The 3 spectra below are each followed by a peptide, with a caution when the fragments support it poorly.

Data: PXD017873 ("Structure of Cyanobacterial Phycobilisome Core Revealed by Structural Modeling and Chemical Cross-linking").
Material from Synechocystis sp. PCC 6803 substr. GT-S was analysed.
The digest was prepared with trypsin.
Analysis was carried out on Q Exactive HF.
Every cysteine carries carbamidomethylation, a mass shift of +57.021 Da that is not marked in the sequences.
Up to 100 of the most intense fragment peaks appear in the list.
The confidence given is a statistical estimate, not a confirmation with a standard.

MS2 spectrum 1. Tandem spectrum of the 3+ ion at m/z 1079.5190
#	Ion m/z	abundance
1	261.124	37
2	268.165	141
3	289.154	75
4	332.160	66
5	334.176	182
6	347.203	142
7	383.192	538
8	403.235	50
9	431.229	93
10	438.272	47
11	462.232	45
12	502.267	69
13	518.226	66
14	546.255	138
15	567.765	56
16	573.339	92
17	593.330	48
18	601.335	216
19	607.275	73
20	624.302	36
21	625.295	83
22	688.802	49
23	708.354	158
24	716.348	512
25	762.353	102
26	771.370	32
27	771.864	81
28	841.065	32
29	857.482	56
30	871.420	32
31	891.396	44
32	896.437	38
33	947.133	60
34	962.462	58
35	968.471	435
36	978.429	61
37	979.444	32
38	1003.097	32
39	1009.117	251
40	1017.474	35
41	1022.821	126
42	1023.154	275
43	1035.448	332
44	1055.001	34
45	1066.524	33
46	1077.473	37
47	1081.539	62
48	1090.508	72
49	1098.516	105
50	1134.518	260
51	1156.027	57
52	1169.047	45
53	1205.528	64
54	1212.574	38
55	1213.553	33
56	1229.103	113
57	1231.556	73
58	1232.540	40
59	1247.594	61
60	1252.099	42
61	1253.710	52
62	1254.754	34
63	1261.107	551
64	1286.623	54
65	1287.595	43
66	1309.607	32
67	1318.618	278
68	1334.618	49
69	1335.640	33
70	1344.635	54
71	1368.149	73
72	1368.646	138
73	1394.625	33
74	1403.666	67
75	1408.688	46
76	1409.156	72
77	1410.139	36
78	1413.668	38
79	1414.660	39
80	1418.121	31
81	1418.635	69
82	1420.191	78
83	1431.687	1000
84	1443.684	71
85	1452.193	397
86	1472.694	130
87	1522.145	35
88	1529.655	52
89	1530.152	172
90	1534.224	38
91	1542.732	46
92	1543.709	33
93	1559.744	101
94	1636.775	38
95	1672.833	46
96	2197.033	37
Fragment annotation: y3 +TAR (347.203), y4 +D (462.232), y5 +Y (625.295), y6 +H (762.353), y7 +E (891.396), y8 +S (978.429), y9 +G (1035.448), y9^2+ (518.226), y10 +V (1134.518), y10^2+ (567.765), y11 +I (1247.594), y11^2+ (624.302), y13 +PS (1431.687), y14 +Q (1559.744), y15 +L (1672.833), y19^2+ (1055.001), y20^2+ +S (1098.516), y21^2+ +D (1156.027), y22^2+ +L (1212.574), y23^2+ +P (1261.107), y24^2+ +D (1318.618), y25^2+ +V (1368.149), y26^2+ +A (1403.666), y27^2+ +P (1452.193), y28^3+ +Y (1022.821), b3 +GIY (334.176), b4 +P (431.229), b5 +A (502.267), b6 +V (601.335), y13-H2O (1413.668), y13-NH3 (1414.660), y14-NH3 (1542.732), y14-H2O^2+ (771.370), y14-NH3^2+ (771.864), y20-CH4SO^2+ (1066.524), y23-CH4SO^2+ (1229.103), y23-H2O^2+ (1252.099), y24-H2O^2+ (1309.607), y27-CH4SO^2+ (1420.191), y27-NH3^2+ (1443.684), a4 (403.235), a6 (573.339), int(YP) (261.124), int(PAV) (268.165), int(YPA) (332.160), int(PAVD) (383.192), int(PAVDPL) (593.330), y28^3+ 13C (1023.154), y25^2+ 13C (1368.646)
Candidate: GIYPAVDPLDSTSTM(+15.99)LQPSIVGSEHYDTAR 99%
Molecular formula: C140H218N36O50S
Precursor mass error: +0.3 ppm
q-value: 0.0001
Order not fixed by the main ion series: G1-I2, T12-M15, P18-S19, T28-R30

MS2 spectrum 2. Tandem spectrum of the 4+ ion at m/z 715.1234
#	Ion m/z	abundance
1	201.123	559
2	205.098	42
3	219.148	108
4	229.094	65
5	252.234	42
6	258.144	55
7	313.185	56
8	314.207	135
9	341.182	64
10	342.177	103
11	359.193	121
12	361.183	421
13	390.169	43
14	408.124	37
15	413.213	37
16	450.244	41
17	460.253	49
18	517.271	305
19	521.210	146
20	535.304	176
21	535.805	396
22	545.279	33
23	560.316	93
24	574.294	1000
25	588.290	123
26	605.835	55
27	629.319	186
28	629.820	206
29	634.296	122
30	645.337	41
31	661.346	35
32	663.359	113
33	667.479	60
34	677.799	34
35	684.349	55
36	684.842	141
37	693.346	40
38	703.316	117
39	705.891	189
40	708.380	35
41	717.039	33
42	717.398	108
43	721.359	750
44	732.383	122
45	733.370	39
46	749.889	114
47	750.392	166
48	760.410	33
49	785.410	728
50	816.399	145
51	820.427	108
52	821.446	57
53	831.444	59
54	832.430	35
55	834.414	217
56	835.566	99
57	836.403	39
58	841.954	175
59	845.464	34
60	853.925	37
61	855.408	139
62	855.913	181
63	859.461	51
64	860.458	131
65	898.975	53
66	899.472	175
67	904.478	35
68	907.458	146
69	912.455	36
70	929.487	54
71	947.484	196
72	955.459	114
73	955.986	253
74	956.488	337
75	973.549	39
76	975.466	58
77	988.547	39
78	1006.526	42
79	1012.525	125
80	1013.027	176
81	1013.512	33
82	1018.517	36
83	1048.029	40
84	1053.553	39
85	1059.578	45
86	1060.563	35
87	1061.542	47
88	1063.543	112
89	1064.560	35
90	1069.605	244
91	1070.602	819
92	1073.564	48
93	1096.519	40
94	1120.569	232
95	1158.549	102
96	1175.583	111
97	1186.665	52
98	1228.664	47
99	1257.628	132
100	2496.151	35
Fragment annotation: y3 +GER (361.183), y4 +V (460.253), y5 +G (517.271), y6 +G (574.294), y7 +F (721.359), y8 +V (820.427), y9 +S (907.458), y10 +V (1006.526), y11 +G (1063.543), y12 +G (1120.569), y13 +H (1257.628), y13^2+ (629.319), y14^2+ +Q (693.346), y15^2+ +I (749.889), y16^2+ +A (785.410), y17^2+ +I (841.954), y18^2+ +N (898.975), y19^2+ +N (955.986), y20^2+ +I (1012.525), b2 +TV (201.123), b3 +I (314.207), b7 (834.414), b8 +I (947.484), b9 +N (1061.542), b10 +N (1175.583), y14-H2O^2+ (684.349), y14-NH3^2+ (684.842), b6-H2O (703.316), b7-H2O (816.399), b8-H2O (929.487), b10-NH3 (1158.549), b15-H2O^2+ (860.458), b20-NH3^2+ (1060.563), int(FG) (205.098), int(NN) (229.094), int(AIQ) (313.185), int(INN) (342.177), int(M(+15.99)EL) (390.169), int(MM(+15.99)E) (408.124), int(NNIA) (413.213), int(AIQH) (450.244), int(IMM(+15.99)E) (521.210), y13^2+ 13C (629.820), y15^2+ 13C (750.392), y19^2+ 13C (956.488), y20^2+ 13C (1013.027)
Candidate: TVIMM(+15.99)ELINNIAIQHGGVSVFGGVGER 65% / TVIM(+15.99)MELINNIAIQHGGVSVFGGVGER 30%
Likely interfering peptide: SLGTPIEAVAQSVR [z=2] - b3 (258.144), b4 (359.193), y5 (560.316), y8 (859.461)

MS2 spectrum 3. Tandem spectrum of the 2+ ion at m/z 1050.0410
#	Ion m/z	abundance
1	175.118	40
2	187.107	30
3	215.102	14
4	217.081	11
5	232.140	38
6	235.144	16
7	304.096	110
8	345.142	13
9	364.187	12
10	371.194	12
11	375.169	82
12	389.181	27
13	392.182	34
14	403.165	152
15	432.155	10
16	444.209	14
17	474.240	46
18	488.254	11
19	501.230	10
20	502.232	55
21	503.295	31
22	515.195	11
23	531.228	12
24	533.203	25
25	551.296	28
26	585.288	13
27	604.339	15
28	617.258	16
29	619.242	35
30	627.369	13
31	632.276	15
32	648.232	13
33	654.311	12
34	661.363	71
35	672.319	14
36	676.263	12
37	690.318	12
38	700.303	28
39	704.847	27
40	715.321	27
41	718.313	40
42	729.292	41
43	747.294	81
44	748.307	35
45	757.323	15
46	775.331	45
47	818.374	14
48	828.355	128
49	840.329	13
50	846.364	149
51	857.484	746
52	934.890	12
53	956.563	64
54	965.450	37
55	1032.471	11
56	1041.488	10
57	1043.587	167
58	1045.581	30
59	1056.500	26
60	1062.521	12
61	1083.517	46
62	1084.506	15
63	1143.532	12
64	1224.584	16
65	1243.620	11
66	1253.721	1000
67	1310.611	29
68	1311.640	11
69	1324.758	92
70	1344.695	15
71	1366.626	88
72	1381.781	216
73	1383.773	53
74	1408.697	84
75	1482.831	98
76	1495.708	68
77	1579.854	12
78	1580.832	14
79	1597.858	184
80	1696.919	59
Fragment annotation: y1 +R (175.118), y2 +G (232.140), y5 +GTL (503.295), y6 +T (604.339), y7 +G (661.363), y9 +PV (857.484), y10 +V (956.563), y11 +S (1043.587), y13 +PI (1253.721), y13^2+ (627.369), y14 +A (1324.758), y15 +G (1381.781), y16 +T (1482.831), y17 +D (1597.858), y18 +V (1696.919), b3 +GMD (304.096), b4 +V (403.165), b5 +V (502.232), b6 +D (617.258), b7 +T (718.313), b8 +G (775.331), b9 +A (846.364), b11 +PI (1056.500), b12 +S (1143.532), y17-H2O (1579.854), y17-NH3 (1580.832), b7-H2O (700.303), b8-H2O (757.323), b9-H2O (828.355), b13-H2O (1224.584), a4 (375.169), a5 (474.240), a9 (818.374), int(SV) (187.107), int(DV) (215.102), int(DT) (217.081), int(DTGA) (345.142)
Candidate: GMDVVDTGAPISVPVGTGTLGR 99%
Molecular formula: C89H151N25O31S
Precursor mass error: -2.6 ppm
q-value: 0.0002
Order not fixed by the main ion series: G1-D3, P10-I11, P14-V15, G18-L20